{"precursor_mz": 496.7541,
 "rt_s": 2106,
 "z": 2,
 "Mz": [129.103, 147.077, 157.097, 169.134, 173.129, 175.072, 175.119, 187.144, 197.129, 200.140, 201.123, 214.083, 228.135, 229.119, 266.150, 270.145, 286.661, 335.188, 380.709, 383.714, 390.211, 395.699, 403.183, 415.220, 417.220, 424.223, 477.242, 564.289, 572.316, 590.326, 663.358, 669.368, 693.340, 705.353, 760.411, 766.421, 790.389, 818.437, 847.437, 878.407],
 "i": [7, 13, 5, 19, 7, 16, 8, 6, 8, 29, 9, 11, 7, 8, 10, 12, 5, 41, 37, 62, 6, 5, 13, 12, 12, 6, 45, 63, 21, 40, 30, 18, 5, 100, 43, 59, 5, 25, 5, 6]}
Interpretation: SSIDISQSR 0.99
Modified residues: none | Calculated monoisotopic mass: 991.4934 Da | Explained intensity: 36% | Bonds covered: 6 of 8 | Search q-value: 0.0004 | Species: Homo sapiens | Measured neutral mass: 991.494 Da | Residues whose order the peaks leave open: Q7-S8
Fragment matches:
a2: 147.077
b2: 175.072
y1: 175.119
b3-H2O: 270.145
y5-H2O 2+: 286.661
y3: 390.211
b4: 403.183
y4: 477.242
y5-H2O: 572.316
y5: 590.326
y6: 705.353
y7: 818.437
Probably mixed in: GSSPVFNQR (2+), giving y3 417.220, y4 564.289, y5 663.358, y6 760.411, y7 847.437

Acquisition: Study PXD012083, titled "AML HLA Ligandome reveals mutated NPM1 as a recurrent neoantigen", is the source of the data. Sample organism: Homo sapiens. The study profiles HLA class I and class II (HLA-DR) ligandomes of primary acute myeloid leukemia tumor samples and two AML cell lines to look for endogenous neoantigens from recurrent shared mutations such as NPM1. Thirteen patient PBMC samples were each measured three times with complementary acquisition methods on an Orbitrap Elite, and the cell lines were measured on a Fusion Lumos. The sample: clinical group: acute myeloid leukemia; extract: HLA-bound peptides (immunoprecipitation). There was no protease digestion in this experiment. The method of fragmentation was HCD.